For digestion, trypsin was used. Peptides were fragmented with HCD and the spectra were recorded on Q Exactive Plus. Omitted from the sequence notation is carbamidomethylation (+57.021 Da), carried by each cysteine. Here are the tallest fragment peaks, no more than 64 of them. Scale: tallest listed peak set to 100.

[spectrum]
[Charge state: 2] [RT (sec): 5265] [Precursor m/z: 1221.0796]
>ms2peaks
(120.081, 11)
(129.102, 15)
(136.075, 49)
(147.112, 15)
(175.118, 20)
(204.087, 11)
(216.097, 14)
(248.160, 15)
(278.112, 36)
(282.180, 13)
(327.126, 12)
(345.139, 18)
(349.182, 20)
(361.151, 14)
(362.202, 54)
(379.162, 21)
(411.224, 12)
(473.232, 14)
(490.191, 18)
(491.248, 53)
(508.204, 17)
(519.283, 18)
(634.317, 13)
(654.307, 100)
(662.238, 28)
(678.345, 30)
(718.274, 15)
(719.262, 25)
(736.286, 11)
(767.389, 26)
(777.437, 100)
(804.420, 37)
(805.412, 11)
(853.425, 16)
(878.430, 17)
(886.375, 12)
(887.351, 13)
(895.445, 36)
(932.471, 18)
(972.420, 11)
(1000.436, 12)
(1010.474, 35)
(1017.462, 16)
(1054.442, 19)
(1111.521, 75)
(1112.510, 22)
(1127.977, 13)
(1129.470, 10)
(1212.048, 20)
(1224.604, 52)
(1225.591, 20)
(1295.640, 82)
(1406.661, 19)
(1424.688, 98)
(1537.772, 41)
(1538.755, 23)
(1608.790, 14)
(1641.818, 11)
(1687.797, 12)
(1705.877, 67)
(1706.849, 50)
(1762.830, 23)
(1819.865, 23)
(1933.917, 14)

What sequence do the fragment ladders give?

The precursor is at m/z 1221.0796, its charge is 2+, and its neutral mass is 2440.145 Da.

Take water plus a proton (19.018) as the start and read the y series from the C-terminus:
y1 147.112: +128.094 = K
y2 248.160: +101.048 = T
y3 362.202: +114.042 = N
y4 491.248: +129.046 = E
y5 654.307: +163.059 = Y
y6 767.389: +113.082 = L/I
y7 895.445: +128.056 = Q
y8 1010.474: +115.029 = D
y9 1111.521: +101.047 = T
y10 1224.604: +113.083 = L/I
y11 1295.640: +71.036 = A
y12 1424.688: +129.048 = E
y13 1537.772: +113.084 = L/I
y14 1608.790: +71.018 = A
y ion 1933.917: +325.127 = an unresolved gap
Between the last y ion and the whole peptide (MH+): 507.23 = an unresolved gap

Take a proton (1.007) as the start and read the b series from the N-terminus:
b2 278.112: +277.105 = tentatively N + Y, order unknown
b3 379.162: +101.050 = T
b4 508.204: +129.042 = E
b ion 736.286: +228.082 = tentatively M + P, or N + N, order unknown
b ion 1017.462: +281.176 = an unresolved gap

Between the cleavages of b 736.286 and y 1608.790, by the precursor mass: 97.08 = P

So far the sequence reads [gap 277.105]TE[gap 228.082]PALEALTDQLYENTK, with masses in place of the unread parts. I and L are not distinguished.

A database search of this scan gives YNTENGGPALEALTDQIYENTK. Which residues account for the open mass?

277.105: YN, 277.106 by calculation
228.082: NGG, 228.086 by calculation
Total: 2440.139 Da calculated, 2440.145 Da from the precursor.

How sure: 0.99
Fragment annotation:
654.307 y5
1424.688 y12
1295.640 y11
1111.521 y9
1705.877 y15
362.202 y3
491.248 y4
1224.604 y10
136.075 imm(Y)
1537.772 y13
278.112 b2
895.445 y7
1010.474 y8
662.238 b6-17
767.389 y6
719.262 b7-17
379.162 b3
1212.048 precursor-18^2
1406.661 y12-18
345.139 internal NTE
490.191 b4-18
508.204 b4
878.430 y7-17
853.425 y15^2
1017.462 b10
129.102 y1-18
248.160 y2
718.274 b7-18
147.112 y1
361.151 b3-18
1608.790 y14
216.097 internal NT
1933.917 y18
473.232 y4-18
282.180 internal PAL
887.351 b9-17
1000.436 b10-17
411.224 internal PALE
327.126 internal NTE-18
886.375 b9-18
736.286 b7
1129.470 b11-17